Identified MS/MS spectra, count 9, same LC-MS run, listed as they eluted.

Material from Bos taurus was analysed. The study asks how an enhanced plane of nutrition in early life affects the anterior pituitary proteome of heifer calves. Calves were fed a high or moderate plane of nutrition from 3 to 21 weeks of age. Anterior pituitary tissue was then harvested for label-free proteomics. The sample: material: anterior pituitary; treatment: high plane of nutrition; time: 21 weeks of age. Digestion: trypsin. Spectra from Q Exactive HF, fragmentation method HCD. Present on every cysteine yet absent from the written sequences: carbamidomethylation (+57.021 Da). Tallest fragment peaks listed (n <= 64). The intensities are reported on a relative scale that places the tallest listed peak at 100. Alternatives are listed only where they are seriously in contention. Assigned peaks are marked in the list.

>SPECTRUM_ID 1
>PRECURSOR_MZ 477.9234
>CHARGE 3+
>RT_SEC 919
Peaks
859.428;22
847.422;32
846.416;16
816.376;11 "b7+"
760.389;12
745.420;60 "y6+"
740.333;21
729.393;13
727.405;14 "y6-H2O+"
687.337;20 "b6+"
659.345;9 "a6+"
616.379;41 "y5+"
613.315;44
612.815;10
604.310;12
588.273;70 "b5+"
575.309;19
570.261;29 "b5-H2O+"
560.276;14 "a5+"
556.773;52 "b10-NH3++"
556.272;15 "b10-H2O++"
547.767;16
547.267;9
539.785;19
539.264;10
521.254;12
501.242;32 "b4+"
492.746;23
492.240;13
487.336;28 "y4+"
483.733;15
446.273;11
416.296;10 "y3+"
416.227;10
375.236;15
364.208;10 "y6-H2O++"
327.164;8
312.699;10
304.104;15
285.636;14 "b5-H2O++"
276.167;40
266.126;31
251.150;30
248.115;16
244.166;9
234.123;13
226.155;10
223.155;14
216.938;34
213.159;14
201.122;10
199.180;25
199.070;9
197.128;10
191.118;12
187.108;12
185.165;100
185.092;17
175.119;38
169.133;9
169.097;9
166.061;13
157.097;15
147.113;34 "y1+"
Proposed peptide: RESQSVEEALRK
Assignment confidence: near certain
Intensity explained: 35% | Observed mass: 1430.748 Da | Residues whose order the peaks leave open: R1-Q4, L10-R11

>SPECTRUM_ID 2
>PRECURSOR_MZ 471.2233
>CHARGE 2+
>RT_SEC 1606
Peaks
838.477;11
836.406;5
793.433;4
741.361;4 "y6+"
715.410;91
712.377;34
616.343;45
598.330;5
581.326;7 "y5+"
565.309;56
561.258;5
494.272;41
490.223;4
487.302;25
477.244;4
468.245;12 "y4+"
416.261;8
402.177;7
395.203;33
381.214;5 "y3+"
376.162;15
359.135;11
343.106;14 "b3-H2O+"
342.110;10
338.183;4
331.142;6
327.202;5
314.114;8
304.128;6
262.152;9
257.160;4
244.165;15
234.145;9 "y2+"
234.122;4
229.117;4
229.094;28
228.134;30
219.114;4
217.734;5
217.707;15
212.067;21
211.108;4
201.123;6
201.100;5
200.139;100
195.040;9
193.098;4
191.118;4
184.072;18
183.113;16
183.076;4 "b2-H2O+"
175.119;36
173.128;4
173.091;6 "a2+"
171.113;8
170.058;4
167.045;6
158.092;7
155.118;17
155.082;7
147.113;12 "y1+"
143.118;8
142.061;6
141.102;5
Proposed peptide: EACLSFSK
Assignment confidence: very likely
Intensity explained: 8% | Observed mass: 940.432 Da | Residues whose order the peaks leave open: E1-A2
Probable co-eluting peptide: NNFAVGYR, charge 2, m/z 470.74; its peaks: 175.119 -> y1+, 229.094 -> b2+, 338.183 -> y2+, 376.162 -> b3+, 395.203 -> y3+, 494.272 -> y4+, 565.309 -> y5+, 712.377 -> y6+

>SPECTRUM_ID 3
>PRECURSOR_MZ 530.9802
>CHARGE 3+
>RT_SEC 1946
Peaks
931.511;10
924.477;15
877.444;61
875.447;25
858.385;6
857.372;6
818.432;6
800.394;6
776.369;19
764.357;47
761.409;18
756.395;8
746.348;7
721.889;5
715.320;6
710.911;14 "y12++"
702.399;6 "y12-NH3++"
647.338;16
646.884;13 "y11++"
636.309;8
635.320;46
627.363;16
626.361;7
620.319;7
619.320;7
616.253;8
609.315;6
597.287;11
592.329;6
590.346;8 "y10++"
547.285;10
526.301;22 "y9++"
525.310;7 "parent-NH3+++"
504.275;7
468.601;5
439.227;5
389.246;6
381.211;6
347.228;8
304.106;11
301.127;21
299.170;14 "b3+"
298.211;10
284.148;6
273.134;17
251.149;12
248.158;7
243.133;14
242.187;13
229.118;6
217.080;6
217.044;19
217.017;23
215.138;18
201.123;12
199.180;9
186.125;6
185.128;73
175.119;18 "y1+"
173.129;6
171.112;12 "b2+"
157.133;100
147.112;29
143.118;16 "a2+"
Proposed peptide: AVQLKPRPPQGLMR
Assignment confidence: very likely
Intensity explained: 13% | Observed mass: 1589.919 Da | Residues whose order the peaks leave open: A1-V2, P6-M13
Probable co-eluting peptide: ALLEMQQTK, charge 2, m/z 531.29; its peaks: 147.112 -> y1+, 185.128 -> b2+, 248.158 -> y2+, 298.211 -> b3+, 504.275 -> y4+, 635.320 -> y5+, 764.357 -> y6+, 877.444 -> y7+

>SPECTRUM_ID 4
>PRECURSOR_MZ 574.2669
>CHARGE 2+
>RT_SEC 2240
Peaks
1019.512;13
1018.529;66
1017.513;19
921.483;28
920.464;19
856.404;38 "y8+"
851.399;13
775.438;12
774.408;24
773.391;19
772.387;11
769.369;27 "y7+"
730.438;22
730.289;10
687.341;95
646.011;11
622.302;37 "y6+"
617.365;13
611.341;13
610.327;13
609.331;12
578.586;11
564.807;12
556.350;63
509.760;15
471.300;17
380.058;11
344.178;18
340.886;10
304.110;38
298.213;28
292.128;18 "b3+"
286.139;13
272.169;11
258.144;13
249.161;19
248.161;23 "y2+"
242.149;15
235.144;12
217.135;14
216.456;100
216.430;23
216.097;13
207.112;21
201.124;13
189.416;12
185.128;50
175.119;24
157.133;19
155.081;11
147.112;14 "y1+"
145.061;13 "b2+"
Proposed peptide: SGFSFGTTDTK
Assignment confidence: very likely
Intensity explained: 14% | Observed mass: 1146.519 Da | Residues whose order the peaks leave open: S1-G2, G6-D9

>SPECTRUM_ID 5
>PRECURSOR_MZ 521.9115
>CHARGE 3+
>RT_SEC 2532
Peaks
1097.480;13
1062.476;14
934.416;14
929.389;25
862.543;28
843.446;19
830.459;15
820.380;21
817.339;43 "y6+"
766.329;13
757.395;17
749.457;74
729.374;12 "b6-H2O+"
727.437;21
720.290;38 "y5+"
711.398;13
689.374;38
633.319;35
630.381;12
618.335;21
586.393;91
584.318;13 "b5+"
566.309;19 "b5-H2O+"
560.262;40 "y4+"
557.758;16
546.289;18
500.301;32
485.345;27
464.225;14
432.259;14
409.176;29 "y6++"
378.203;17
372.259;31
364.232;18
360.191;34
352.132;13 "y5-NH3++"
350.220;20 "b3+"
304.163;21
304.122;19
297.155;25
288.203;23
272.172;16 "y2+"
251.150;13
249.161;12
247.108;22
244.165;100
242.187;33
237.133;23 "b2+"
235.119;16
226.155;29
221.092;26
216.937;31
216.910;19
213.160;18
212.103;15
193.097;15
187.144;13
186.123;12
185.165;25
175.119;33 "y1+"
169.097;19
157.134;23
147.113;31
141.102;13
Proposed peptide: VHLFSYPCCQPR
Assignment confidence: near certain
Intensity explained: 19% | Observed mass: 1562.713 Da | Residues whose order the peaks leave open: V1-H2, F4-S5, C9-Q10
Probable co-eluting peptide: YGMNPHQTPAQLYTLKPK, charge 4, m/z 522.52; its peaks: 147.113 -> y1+, 221.092 -> b2+, 244.165 -> y2+, 372.259 -> y3+, 485.345 -> y4+, 586.393 -> y5+, 749.457 -> y6+, 862.543 -> y7+, 929.389 -> b8+, 1097.480 -> b10+

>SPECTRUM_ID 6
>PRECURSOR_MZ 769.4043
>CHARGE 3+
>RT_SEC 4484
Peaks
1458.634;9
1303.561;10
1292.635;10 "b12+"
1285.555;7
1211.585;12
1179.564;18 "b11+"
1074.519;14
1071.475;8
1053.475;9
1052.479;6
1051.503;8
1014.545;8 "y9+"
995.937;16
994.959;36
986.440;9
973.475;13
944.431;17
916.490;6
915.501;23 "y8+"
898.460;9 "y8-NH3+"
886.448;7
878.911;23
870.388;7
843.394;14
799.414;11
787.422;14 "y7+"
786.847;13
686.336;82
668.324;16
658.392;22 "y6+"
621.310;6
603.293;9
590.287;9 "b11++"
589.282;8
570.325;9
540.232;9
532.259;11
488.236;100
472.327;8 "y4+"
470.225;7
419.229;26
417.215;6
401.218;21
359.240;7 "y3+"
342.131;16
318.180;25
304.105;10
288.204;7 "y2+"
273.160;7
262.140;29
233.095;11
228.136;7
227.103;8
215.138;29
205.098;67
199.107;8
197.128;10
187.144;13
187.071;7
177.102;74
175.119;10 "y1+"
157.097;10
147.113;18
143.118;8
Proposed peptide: LIEHGVNTAEDLVQEGELAIR
Assignment confidence: very likely
Intensity explained: 14% | Observed mass: 2305.191 Da | Residues whose order the peaks leave open: L1-D11, G16-E17
Probable co-eluting peptide: GFITMALNSCHTSSLPTPEDK, charge 3, m/z 769.36; its peaks: 147.113 -> y1+, 205.098 -> b2+, 262.140 -> y2+, 318.180 -> b3+, 419.229 -> b4+, 488.236 -> y4+, 589.282 -> y5+, 621.310 -> b6+, 686.336 -> y6+, 886.448 -> y8+, 1211.585 -> y11+

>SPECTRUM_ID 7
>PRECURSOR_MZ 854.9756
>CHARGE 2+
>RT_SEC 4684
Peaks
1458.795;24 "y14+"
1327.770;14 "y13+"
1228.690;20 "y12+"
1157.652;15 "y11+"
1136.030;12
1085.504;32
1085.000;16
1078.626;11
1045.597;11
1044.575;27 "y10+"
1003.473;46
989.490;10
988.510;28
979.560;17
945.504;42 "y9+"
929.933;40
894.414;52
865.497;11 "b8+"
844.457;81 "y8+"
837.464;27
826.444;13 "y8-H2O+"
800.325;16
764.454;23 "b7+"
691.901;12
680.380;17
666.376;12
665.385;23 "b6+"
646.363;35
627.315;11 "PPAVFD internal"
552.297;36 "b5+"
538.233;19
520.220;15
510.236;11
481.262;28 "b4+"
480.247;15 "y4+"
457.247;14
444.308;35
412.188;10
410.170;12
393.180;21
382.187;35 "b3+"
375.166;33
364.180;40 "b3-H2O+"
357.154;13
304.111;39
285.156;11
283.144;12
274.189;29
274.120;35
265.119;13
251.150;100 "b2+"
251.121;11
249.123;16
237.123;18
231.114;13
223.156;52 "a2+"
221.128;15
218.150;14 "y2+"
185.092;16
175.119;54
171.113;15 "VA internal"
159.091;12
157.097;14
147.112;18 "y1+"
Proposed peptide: HLMVALVTPPAVFDAK
Assignment confidence: near certain
Intensity explained: 43% | Observed mass: 1707.937 Da | Residues whose order the peaks leave open: H1-L2, P9-V12, F13-D14

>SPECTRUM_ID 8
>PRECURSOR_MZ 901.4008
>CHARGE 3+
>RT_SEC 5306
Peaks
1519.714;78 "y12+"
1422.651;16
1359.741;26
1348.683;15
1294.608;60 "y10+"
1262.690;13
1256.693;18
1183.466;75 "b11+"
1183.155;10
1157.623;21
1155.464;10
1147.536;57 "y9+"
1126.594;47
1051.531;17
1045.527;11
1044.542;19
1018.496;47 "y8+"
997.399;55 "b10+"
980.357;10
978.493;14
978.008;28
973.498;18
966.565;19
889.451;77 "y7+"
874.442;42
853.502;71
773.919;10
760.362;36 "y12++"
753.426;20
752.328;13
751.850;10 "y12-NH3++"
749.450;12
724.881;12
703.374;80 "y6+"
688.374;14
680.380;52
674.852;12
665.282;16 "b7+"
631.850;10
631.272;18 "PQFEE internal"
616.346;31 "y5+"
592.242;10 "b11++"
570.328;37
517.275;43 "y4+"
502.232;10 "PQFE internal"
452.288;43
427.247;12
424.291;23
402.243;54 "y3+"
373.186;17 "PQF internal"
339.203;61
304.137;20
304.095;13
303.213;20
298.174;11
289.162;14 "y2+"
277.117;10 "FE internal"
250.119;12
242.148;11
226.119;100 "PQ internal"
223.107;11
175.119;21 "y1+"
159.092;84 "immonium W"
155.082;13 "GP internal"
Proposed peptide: ANHGPGMSMNWPQFEEWSVDLNR
Assignment confidence: near certain
Intensity explained: 54% | Observed mass: 2701.181 Da | Residues whose order the peaks leave open: A1-M7, S8-N10, P12-Q13
Probable co-eluting peptide: LPQLPVTPGMEGAGVVIAVGEGVNDRK, charge 3, m/z 901.82; its peaks: 303.213 -> y2+, 339.203 -> b3+, 452.288 -> b4+, 688.374 -> y6+, 749.450 -> b7+, 874.442 -> y8+, 1044.542 -> y10+, 1157.623 -> y11+, 1256.693 -> y12+

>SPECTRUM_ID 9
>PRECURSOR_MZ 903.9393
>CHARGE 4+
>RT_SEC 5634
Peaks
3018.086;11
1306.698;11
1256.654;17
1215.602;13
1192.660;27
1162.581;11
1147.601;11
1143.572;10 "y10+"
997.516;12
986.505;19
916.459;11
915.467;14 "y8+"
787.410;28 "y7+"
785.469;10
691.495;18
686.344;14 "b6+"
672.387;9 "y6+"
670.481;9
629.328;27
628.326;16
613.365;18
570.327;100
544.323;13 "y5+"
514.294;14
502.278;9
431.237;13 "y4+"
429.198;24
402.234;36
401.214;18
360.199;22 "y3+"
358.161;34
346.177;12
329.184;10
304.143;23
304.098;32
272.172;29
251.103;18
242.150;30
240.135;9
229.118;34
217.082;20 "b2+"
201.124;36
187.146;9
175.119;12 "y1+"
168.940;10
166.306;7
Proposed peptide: SELQDIEAQQVSEAESAREQLQDLQDQIAGQR
Assignment confidence: very likely
Intensity explained: 17% | Observed mass: 3611.728 Da | Residues whose order the peaks leave open: S1-E2, L3-I6, E7-Q22, D23-L24, G30-Q31